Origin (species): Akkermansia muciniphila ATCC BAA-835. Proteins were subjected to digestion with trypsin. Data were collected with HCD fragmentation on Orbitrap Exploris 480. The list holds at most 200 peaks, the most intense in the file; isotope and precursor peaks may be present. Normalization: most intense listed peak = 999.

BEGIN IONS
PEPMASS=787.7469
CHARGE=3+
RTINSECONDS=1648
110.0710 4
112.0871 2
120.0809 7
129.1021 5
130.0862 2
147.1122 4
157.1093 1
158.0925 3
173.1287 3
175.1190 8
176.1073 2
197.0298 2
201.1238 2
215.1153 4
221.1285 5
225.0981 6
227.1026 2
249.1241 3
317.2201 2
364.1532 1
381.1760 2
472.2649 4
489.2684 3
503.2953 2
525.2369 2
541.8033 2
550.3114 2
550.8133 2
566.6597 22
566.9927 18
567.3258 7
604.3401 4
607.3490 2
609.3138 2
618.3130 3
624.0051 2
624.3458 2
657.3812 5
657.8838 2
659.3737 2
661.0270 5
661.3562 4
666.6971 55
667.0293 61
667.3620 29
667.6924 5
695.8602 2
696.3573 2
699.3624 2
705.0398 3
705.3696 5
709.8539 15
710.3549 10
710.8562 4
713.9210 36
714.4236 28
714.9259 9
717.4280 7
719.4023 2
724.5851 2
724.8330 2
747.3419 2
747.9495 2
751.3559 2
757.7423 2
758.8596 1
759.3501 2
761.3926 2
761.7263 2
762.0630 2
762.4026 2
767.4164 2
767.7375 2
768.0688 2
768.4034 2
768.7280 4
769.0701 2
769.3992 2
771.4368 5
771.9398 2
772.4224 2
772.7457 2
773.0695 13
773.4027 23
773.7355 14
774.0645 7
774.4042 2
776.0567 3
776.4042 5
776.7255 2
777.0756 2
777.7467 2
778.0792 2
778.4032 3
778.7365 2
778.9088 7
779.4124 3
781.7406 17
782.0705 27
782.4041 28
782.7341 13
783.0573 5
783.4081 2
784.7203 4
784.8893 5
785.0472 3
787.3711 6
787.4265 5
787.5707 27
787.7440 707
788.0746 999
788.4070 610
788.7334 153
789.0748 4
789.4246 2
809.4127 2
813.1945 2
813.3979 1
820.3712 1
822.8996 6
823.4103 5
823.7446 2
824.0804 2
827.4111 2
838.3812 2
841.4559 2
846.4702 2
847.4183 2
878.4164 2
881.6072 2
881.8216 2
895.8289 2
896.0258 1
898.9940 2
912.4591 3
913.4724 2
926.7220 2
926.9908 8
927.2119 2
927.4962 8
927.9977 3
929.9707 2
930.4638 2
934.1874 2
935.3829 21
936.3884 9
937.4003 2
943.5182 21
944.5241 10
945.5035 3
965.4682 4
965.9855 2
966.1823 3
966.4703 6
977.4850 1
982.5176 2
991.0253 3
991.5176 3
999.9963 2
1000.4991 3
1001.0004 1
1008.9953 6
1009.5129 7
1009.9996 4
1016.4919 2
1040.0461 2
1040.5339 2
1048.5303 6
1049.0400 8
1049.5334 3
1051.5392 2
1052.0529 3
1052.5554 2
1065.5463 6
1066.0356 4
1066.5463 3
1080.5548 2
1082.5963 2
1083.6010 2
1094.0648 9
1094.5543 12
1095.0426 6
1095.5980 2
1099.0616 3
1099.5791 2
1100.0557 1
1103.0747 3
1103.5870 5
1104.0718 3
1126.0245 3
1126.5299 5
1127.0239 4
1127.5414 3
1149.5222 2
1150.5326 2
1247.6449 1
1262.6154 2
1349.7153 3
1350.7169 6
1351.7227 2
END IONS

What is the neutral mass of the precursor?
Neutral mass: 2360.219 Da; formula: (m/z − 1.00728) × 3.

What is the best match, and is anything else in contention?
* FTDQGDRDITIRPELTASLGR 99%

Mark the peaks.
p+++ M+1 = 788.0746; p+++ = 787.7440; p+++ M+2 = 788.4070; y18+++ M+1 = 667.0293; y18+++ = 666.6971; y13++ = 713.9210; y18+++ M+2 = 667.3620; p-H2O+++ M+2 = 782.4041; y13++ M+1 = 714.4236; p-H2O+++ M+1 = 782.0705; b8 = 935.3829; y9 = 943.5182; p-H2O+++ = 781.7406; b12++ = 709.8539; p-H2O+++ M+3 = 782.7341; b12++ M+1 = 710.3549; y9 M+1 = 944.5241; b20++ = 1094.0648; y13++ M+2 = 714.9259; b8 M+1 = 936.3884; y1 = 175.1190; y17-NH3++ M+1 = 927.4962; y17-NH3++ = 926.9908; y19-NH3++ M+1 = 1049.0400; y7 = 717.4280; imm(F) = 120.0809; y19-NH3++ = 1048.5303; b14++ = 822.8996; b19++ = 1065.5463; b18++ = 1008.9953; y14++ = 771.4368; y18+++ M+3 = 667.6924; a2 = 221.1285; y12++ = 657.3812; y19+++ M+1 = 705.3696; b12++ M+2 = 710.8562; y2-NH3 = 215.1153; y6 = 604.3401; y9++ = 472.2649; y20-NH3++ = 1099.0616; y1-NH3 = 158.0925; y19+++ = 705.0398; y17-NH3++ M+2 = 927.9977; b2 = 249.1241; b18-H2O++ M+1 = 1000.4991; y19-NH3++ M+2 = 1049.5334; internal-SL-CO = 173.1287; y18-NH3++ = 991.0253; y10++ = 550.3114; y12++ M+1 = 657.8838; y14++ M+1 = 771.9398; b10 = 1149.5222; b18-H2O++ = 999.9963; imm(R-NH3) = 112.0871; y10-NH3 = 1082.5963; y8 = 846.4702; internal-PE = 227.1026; y10-NH3++ = 541.8033; y10-NH3 M+1 = 1083.6010; y10++ M+1 = 550.8133; b11 = 1262.6154; internal-SL = 201.1238; b10 M+1 = 1150.5326; y5 = 503.2953; b16++ = 929.9707; y1-H2O = 157.1093; b18-H2O++ M+2 = 1001.0004; b3 = 364.1532; b7 = 820.3712